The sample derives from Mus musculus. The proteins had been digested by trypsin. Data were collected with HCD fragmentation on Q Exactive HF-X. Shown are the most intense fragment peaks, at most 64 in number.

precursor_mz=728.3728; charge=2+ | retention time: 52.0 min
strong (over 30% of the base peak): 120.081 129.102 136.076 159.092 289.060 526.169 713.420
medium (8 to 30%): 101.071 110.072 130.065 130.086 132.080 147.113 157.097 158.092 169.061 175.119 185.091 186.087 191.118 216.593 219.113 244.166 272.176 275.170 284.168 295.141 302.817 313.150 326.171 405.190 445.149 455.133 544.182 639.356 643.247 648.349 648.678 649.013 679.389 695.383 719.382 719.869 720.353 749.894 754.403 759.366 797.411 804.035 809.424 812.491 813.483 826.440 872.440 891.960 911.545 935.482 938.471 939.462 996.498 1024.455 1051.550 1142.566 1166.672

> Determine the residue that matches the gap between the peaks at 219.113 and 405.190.
Difference 186.077, in line with tryptophan (W) (residue mass 186.079).

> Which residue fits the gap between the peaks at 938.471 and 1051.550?
The interval measures 113.079 and matches leucine or isoleucine (L/I), residue mass 113.084.

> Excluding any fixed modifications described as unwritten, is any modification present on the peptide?
No modification to report.

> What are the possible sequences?
FAWLENPQSVHK
Match confidence: very strong
Competing matches: -

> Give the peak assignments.
159.09: immonium W; 129.10: y1-18; 120.08: immonium F; 695.38: y6; 938.47: y8; 110.07: immonium H; 1051.55: y9; 405.19: b3; 147.11: y1; 809.42: y7; 130.09: y1-17; 191.12: a2; 295.14: internal-PQS-18; 284.17: y2; 101.07: immonium Q; 313.15: internal-PQS; 219.11: b2

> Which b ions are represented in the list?
b2 and b3.

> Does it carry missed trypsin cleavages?
Count: 0.

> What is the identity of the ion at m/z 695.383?
The peak at m/z 695.383 is the ion y6, which here means the last 6 residues (PQSVHK), charge 1+.

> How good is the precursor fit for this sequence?
The expected m/z is 728.3726, making the error +0.3 ppm.